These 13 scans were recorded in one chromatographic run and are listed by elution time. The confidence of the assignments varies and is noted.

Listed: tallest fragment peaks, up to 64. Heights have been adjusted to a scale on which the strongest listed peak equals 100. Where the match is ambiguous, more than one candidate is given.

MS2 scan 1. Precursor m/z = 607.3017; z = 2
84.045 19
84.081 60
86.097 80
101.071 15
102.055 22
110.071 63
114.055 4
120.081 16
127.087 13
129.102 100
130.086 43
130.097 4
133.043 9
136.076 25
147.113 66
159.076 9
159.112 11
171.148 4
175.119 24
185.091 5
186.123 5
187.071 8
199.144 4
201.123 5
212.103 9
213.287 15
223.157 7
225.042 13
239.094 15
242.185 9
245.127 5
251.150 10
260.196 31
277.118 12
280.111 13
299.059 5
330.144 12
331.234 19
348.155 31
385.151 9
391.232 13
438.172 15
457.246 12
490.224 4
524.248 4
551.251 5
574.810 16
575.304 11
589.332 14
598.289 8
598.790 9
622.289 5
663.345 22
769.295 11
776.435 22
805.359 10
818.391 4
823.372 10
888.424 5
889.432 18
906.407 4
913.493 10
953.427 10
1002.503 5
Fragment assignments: y1 147.113 | y3 391.232 | y6 663.345 | y7 776.435 | y8 913.493 | y8^2+ 457.246 | b4 438.172 | b5 551.251 | b6 622.289 | b8 823.372 | y1-18 129.102 | y1-17 130.086 | b8-18 805.359 | precursor-18^2+ 598.289 | precursor-17^2+ 598.790 | immonium Q-17 84.045 | immonium K-17 84.081 | immonium L/I 86.097 | immonium Q 101.071 | immonium H 110.071 | immonium F 120.081
Matches:
  N[+0.9840]GQHIANSPFK, good, 90%
  NGQ[+0.9840]HIANSPFK, speculative, 5%
The peaks do not settle the modification site.
Error: +0.1 ppm; Bonds covered: 6 of 10

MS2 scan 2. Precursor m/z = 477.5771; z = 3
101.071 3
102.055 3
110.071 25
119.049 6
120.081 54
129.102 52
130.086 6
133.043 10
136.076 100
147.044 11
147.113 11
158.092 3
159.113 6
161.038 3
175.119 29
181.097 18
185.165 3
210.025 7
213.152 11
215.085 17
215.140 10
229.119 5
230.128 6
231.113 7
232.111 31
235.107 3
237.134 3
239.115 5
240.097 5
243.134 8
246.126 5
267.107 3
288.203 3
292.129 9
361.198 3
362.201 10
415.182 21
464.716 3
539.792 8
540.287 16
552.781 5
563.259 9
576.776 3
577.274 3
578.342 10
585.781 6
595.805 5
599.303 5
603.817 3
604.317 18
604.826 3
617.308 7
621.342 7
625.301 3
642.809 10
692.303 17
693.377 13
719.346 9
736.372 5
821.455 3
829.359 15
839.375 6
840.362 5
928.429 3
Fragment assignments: y1 175.119 | y4 621.342 | y5 736.372 | b2 292.129 | y1-17 158.092 | y4-17 604.317 | y5-17 719.346 | immonium Q 101.071 | immonium F 120.081 | immonium Y 136.076
Matches:
  YQQFKDFQK[+43.0058]R, speculative, 30%

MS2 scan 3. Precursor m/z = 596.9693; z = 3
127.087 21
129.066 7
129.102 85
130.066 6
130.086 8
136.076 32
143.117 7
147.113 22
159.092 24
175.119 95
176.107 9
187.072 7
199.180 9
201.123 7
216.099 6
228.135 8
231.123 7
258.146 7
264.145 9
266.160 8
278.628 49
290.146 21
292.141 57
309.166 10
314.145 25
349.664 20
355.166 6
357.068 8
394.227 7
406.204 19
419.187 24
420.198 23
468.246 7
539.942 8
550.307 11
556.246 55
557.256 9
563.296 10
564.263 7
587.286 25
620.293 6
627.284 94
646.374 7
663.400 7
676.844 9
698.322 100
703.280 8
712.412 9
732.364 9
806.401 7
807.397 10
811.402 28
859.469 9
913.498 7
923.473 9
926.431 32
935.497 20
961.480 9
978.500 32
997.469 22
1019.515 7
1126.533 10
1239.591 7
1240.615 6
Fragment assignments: y1 175.119 | y2 290.146 | y3 419.187 | y4 556.246 | y4^2+ 278.628 | y5 627.284 | y5^2+ 314.145 | y6 698.322 | y6^2+ 349.664 | y7 811.402 | y7^2+ 406.204 | y8 926.431 | y9 997.469 | y11 1239.591 | y12^2+ 676.844 | b2 309.166 | b4 550.307 | b5 663.400 | b8 978.500 | y13-17^2+ 732.364 | b2-17 292.141 | b3-17 420.198 | b5-17 646.374 | b8-17 961.480 | AD internal 187.072
Matches:
  K[+43.0058]HQLLEADIAAHEDR, fair, 70%
  [+43.0058]-KHQLLEADIAAHEDR, speculative, 15%
The peaks do not settle the modification site.

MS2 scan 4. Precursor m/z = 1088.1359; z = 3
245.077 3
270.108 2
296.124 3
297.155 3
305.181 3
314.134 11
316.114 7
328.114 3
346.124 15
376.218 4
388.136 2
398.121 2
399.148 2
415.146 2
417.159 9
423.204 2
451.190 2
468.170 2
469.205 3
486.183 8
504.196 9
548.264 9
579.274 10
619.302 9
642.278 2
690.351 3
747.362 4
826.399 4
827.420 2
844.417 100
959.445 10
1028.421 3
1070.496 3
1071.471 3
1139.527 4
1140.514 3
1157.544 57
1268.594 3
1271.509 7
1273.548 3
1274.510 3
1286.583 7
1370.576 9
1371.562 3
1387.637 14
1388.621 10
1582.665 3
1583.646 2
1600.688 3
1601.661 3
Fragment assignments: y3 305.181 | y4 376.218 | y6 548.264 | y7 619.302 | y8 690.351 | y9 747.362 | y10 844.417 | y11 959.445 | y13 1157.544 | y13^2+ 579.274 | y14 1286.583 | y15 1387.637 | b3 346.124 | b4 417.159 | b5 504.196 | b12 1274.510 | y10-18 826.399 | y13-18 1139.527 | y13-17 1140.514 | y14-18 1268.594 | y27-17^2+ 1370.576 | b3-18 328.114 | b4-18 399.148 | b5-18 486.183 | DE internal 245.077 | DPG internal 270.108 | PTD-18 internal 296.124 | PGAA internal 297.155 | PTD internal 314.134 | DEA internal 316.114 | SPDD internal 415.146 | PGAAGD internal 469.205
Matches:
  TDEASPDDDAKEEQENVTEPTDPGAAGDATGK via the M+2 peak, fair, 80%
  TDEASPDDDAKEEQEN[+0.9840]VTEPTDPGAAGDATGK via the M+1 peak, speculative, 5%
Deamidation and a 13C precursor both add about 1 Da.

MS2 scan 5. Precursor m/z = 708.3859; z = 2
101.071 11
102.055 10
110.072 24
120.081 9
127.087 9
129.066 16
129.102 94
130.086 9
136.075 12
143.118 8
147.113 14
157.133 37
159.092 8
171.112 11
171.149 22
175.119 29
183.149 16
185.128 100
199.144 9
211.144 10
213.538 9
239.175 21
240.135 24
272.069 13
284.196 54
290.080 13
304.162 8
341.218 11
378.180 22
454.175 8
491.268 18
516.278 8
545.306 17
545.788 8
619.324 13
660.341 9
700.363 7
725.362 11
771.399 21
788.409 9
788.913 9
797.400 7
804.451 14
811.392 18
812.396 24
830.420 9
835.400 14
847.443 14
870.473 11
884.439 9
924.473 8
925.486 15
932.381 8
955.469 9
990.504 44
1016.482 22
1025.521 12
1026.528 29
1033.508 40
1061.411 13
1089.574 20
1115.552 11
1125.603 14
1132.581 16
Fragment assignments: y1 147.113 | y3 378.180 | y4 491.268 | y5 619.324 | y7 847.443 | y9 1033.508 | y10 1132.581 | b2 185.128 | b3 284.196 | y1-18 129.102 | y1-17 130.086 | y7-17 830.420 | y9-17 1016.482 | y10-17 1115.552 | a2 157.133 | immonium Q 101.071 | immonium E 102.055
Matches:
  LAVVGEGK[+43.0058]QLC[+57.0215]AK, good, 90%
Error: -2.1 ppm; Bonds covered: 8 of 12

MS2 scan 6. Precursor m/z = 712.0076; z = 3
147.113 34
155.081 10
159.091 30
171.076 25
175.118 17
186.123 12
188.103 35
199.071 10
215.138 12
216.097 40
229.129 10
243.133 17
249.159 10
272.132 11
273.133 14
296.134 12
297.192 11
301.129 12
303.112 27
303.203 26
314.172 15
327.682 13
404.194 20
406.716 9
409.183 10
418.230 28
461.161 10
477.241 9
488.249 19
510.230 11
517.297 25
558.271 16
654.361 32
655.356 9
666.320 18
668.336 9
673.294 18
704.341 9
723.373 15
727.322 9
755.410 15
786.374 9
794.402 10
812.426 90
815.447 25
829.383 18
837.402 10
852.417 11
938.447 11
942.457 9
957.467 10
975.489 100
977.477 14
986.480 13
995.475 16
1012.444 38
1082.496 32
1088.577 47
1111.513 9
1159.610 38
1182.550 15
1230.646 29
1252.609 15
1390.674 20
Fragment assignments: y1 147.113 | y3 303.203 | y4 418.230 | y5 517.297 | y6 654.361 | y6^2+ 327.682 | y7 755.410 | y8 812.426 | y8^2+ 406.716 | y9 975.489 | y9^2+ 488.249 | y10 1088.577 | y11 1159.610 | y12 1230.646 | y13 1390.674 | b2 216.097 | b2-17 199.071 | b6-17 727.322 | a2 188.103 | GK[+43.0058] internal 229.129 | NW-28 internal 273.133 | GTH internal 296.134 | NW internal 301.129 | C[+57.0215]AA internal 303.112 | HVDG internal 409.183 | NWC[+57.0215] internal 461.161 | immonium W 159.091
Matches:
  NTGK[+43.0058]NWC[+57.0215]AALYGTHVDGVK, good, 90%
Error: -2.4 ppm; Bonds covered: 13 of 18

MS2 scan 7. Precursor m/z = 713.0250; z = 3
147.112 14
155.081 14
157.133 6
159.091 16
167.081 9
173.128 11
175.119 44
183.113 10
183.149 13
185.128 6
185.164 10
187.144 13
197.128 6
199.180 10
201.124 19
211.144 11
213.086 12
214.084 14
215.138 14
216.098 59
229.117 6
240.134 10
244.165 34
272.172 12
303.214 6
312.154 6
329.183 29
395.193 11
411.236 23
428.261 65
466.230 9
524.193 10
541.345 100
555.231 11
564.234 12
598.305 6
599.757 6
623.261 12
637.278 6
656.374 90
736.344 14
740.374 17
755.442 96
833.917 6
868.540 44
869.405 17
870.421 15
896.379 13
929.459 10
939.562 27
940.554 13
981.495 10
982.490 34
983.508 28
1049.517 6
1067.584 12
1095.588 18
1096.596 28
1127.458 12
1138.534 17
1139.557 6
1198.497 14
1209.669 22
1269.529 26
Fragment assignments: none
Matches: unassigned

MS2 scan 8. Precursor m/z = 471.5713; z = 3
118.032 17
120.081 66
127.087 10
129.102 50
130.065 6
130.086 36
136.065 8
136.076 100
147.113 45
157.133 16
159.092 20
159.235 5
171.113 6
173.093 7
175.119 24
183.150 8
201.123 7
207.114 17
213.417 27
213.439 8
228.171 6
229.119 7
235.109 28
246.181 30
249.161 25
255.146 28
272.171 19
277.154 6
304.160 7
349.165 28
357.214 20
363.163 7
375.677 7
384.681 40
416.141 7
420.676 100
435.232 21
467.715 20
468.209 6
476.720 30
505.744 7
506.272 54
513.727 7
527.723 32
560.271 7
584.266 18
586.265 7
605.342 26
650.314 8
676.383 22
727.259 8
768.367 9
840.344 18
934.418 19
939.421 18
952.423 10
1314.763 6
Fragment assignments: y1 147.113 | y2 246.181 | y8 952.423 | y8^2+ 476.720 | y11^2+ 650.314 | b2 277.154 | b7 840.344 | b8 939.421 | y1-18 129.102 | y1-17 130.086 | y2-18 228.171 | y3-18 357.214 | y8-18 934.418 | y8-18^2+ 467.715 | y8-17^2+ 468.209 | y10-17^2+ 560.271 | a2 249.161 | immonium Y 136.076
Matches:
  IYALPEDVVEVK and a calcium ion in place of two protons (+37.947 Da), position not fixed by the fragments, good, 90%

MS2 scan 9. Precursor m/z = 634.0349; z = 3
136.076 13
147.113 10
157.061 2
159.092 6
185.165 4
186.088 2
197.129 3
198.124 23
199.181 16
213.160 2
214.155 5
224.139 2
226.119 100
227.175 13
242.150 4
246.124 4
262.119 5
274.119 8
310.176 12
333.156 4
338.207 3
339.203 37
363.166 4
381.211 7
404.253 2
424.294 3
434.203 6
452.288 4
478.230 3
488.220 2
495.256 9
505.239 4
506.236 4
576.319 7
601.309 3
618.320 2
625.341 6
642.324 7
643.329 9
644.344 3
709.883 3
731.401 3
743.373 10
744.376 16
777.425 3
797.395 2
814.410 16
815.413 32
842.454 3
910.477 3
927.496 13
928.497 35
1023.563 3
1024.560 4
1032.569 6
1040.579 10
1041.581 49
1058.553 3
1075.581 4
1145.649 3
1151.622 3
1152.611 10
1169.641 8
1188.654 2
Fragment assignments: y1 147.113 | y3 404.253 | y9 1075.581 | y10 1188.654 | y12^2+ 731.401 | b2 227.175 | y9-17 1058.553 | a2 199.181 | immonium W 159.092
Matches:
  LLLVSWISDNAK[+43.0058]IKEK, speculative, 30%
  LLLVSWISDNAKIK[+43.0058]EK, speculative, 5%
The peaks do not settle the modification site.

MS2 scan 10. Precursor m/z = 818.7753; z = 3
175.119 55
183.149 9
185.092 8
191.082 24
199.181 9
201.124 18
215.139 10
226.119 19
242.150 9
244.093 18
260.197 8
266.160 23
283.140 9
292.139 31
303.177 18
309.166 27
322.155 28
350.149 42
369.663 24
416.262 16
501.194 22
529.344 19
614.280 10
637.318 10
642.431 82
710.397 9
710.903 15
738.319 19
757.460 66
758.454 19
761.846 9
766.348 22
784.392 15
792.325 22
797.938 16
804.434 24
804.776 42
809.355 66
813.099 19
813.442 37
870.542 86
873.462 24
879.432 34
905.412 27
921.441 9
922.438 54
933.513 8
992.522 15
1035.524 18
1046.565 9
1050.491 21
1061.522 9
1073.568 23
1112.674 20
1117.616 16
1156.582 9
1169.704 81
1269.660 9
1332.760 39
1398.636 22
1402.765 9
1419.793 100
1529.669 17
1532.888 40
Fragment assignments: y1 175.119 | y2 303.177 | y3 416.262 | y4 529.344 | y5 642.431 | y6 757.460 | y7 870.542 | y9 1112.674 | y10 1169.704 | y11 1332.760 | y12 1419.793 | y12^2+ 710.397 | y13 1532.888 | y19^2+ 1073.568 | b2 309.166 | b6 738.319 | b6^2+ 369.663 | b7 809.355 | b8 922.438 | b9 1035.524 | y12-17 1402.765 | b2-17 292.139 | b7-17 792.325 | b8-17 905.412 | b14-17^2+ 784.392 | precursor-17^3+ 813.099 | IS internal 201.124 | LQ internal 242.150 | QD internal 244.093 | y12^2+ iso1 710.903
Matches:
  HK[+43.0058]DAQDAIISYGNKLDLLLQR, good, 90%
Error: +0.6 ppm; Bonds covered: 15 of 20

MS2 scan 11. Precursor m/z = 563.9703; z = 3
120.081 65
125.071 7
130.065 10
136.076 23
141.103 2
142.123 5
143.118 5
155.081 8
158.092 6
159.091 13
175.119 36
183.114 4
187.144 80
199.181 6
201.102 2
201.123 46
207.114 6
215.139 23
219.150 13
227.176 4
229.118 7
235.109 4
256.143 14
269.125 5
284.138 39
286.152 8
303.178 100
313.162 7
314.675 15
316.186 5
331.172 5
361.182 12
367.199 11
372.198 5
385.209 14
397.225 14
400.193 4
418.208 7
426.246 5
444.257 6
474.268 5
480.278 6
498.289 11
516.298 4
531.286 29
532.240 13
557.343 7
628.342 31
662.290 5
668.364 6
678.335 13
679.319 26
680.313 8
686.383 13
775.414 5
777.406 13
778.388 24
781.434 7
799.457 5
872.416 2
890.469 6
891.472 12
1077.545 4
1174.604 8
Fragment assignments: y1 175.119 | y2 303.178 | y3 418.208 | y4 532.240 | y5 679.319 | y6 778.388 | y7 891.472 | y8 1077.545 | y9 1174.604 | b2 215.139 | b3 316.186 | b5 516.298 | y1-17 158.092 | y2-17 286.152 | y3-18 400.193 | y5-17 662.290 | b4-18 385.209 | b5-18 498.289 | b7-18 781.434 | a2 187.144 | SI-18 internal 183.114 | SI internal 201.123 | PW-28 internal 256.143 | PW internal 284.138 | IPW internal 397.225 | IVFN internal 474.268 | immonium F 120.081 | immonium W 159.091
Matches:
  TITSIPWIVFNN[+0.9840]QR, firm, 98%
Error: +0.3 ppm; Bonds covered: 11 of 13

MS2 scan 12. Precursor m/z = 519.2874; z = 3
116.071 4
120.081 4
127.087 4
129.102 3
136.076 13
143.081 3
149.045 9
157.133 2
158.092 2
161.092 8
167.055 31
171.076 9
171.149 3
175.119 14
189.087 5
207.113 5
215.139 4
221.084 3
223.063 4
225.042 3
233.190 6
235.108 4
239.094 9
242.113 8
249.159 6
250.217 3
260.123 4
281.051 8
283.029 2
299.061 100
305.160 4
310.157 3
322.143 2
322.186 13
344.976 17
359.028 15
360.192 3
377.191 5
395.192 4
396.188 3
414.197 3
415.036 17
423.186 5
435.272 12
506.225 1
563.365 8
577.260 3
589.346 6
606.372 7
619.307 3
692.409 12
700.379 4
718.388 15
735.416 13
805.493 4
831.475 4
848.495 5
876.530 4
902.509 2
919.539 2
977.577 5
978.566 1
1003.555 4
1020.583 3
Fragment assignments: y1 175.119 | y2 322.186 | y3 435.272 | y4 606.372 | y5 735.416 | y6 848.495 | y7 919.539 | y8 1020.583 | b2 189.087 | b3 260.123 | b4 423.186 | y1-17 158.092 | y2-17 305.160 | y4-17 589.346 | y5-17 718.388 | y6-17 831.475 | y7-17 902.509 | y8-17 1003.555 | b2-18 171.076 | b3-18 242.113 | b6-18 619.307 | a2 161.092 | a4 395.192 | immonium F 120.081 | immonium Y 136.076
Matches:
  TSAYITAIEK[+43.0058]IFR, good, 90%
Error: -0.1 ppm; Bonds covered: 11 of 12

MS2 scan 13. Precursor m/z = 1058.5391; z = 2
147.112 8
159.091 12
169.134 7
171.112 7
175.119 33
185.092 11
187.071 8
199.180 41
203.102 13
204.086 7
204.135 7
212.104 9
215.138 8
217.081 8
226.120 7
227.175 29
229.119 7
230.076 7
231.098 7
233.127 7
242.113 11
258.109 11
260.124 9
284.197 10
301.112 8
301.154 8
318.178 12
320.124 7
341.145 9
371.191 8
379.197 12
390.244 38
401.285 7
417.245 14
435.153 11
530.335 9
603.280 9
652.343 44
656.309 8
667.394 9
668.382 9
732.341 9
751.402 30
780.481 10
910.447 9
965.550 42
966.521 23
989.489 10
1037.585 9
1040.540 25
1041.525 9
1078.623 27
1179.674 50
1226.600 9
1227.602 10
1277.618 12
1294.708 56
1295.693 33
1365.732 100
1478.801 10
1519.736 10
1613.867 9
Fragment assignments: y1 175.119 | y3 390.244 | y5 652.343 | y6 751.402 | y8 965.550 | y9 1078.623 | y10 1179.674 | y11 1294.708 | y12 1365.732 | y13 1478.801 | b2 203.102 | b3 260.124 | b2-18 185.092 | b3-18 242.113 | AD internal 187.071 | TL internal 215.138 | DT internal 217.081 | DI internal 229.119 | GFD internal 320.124 | GFDD internal 435.153
Matches:
  TTGFDDIADTLTLVFDSKR via the M+1 peak, firm, 99%
Bonds covered: 12 of 18

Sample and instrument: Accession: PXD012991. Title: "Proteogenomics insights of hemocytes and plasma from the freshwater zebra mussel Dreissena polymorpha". The sample originates from Dreissena polymorpha. Proteolysis was carried out with trypsin. Instrument of acquisition: Q Exactive.